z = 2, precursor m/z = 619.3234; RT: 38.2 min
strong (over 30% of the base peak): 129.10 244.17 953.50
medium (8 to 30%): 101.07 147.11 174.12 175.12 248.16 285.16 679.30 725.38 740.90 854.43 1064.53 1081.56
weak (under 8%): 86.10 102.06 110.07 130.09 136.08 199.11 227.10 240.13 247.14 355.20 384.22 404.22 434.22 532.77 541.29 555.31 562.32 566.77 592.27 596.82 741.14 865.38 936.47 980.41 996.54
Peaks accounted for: 147.11 [y1], 248.16 [y2], 434.22 [y4], 562.32 [y5], 725.38 [y6], 854.43 [y7], 953.50 [y8], 1081.56 [y9], 285.16 [b2], 384.22 [b3], 130.09 [y1-NH3], 936.47 [y8-NH3], 1064.53 [y9-NH3], 532.77 [y9-NH3 2+], 129.10 [a1], 101.07 [Q immonium], 102.06 [E immonium], 136.08 [Y immonium]
Sequence: (cam)-VQVEYKGETK
Assignment confidence: 0.85
Formula: C54H88N14O19
Calculated mass: 1236.6350 Da
Precursor mass error: -2.2 ppm
Explained intensity: 61%
Bonds covered: 8 of 9
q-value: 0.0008
Observed mass: 1236.632 Da
Order taken from the database: G7-E8

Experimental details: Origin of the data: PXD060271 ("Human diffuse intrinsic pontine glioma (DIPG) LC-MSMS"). organism=Homo sapiens. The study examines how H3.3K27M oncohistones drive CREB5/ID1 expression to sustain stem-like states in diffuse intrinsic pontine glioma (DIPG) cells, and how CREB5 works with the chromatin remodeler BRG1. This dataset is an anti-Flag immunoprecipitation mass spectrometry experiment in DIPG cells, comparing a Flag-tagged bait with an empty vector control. For digestion, trypsin was used. Setup: Q Exactive HF, HCD.